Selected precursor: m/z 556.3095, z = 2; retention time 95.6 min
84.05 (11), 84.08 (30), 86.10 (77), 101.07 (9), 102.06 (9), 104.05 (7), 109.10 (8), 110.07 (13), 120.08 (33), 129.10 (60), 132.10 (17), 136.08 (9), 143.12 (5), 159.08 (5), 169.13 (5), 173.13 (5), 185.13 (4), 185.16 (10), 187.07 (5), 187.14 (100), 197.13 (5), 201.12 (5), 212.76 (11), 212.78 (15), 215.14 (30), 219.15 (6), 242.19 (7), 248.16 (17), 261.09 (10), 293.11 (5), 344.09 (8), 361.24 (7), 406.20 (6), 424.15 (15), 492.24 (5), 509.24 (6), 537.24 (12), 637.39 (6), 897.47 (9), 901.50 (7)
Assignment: TLMEYLIKT
Conf.: high
Mods: none | Share of listed intensity explained: 61% | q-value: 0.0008 | Protein match: Epsin-1 (EPN1, Q9Y6I3) | Position in protein: 79-87 | Organism: Homo sapiens | Observed mass: 1110.604 Da | Order taken from the database: T1-L2, M3-E4, Y5-L6, K8-T9
Peak identities:
84.05 11 imm E-H2O
84.08 30 imm K-NH3
86.10 77 imm L/I
101.07 9 n/a
102.06 9 y1-H2O
104.05 7 imm M
109.10 8 n/a
110.07 13 n/a
120.08 33 n/a
129.10 60 n/a
132.10 17 n/a
136.08 9 imm Y
143.12 5 n/a
159.08 5 n/a
169.13 5 n/a
173.13 5 n/a
185.13 4 n/a
185.16 10 n/a
187.07 5 n/a
187.14 100 a2
197.13 5 b2-H2O
201.12 5 n/a
212.76 11 n/a
212.78 15 n/a
215.14 30 b2
219.15 6 n/a
242.19 7 internal-IK
248.16 17 y2
261.09 10 internal-ME
293.11 5 internal-EY
344.09 8 n/a
361.24 7 y3
406.20 6 internal-EYL
424.15 15 internal-MEY
492.24 5 n/a
509.24 6 n/a
537.24 12 internal-LMEY
637.39 6 y5
897.47 9 y7
901.50 7 n/a

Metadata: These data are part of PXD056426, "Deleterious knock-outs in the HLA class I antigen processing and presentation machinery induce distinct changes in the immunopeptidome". This one is from Homo sapiens. Experimental condition: strain: HAP1; material: cultured cells; extract: HLA class I immunopeptides (W6/32 immunoprecipitation). No enzymatic digestion preceded the measurement of these peptides. Data were collected with HCD fragmentation on Q Exactive HF.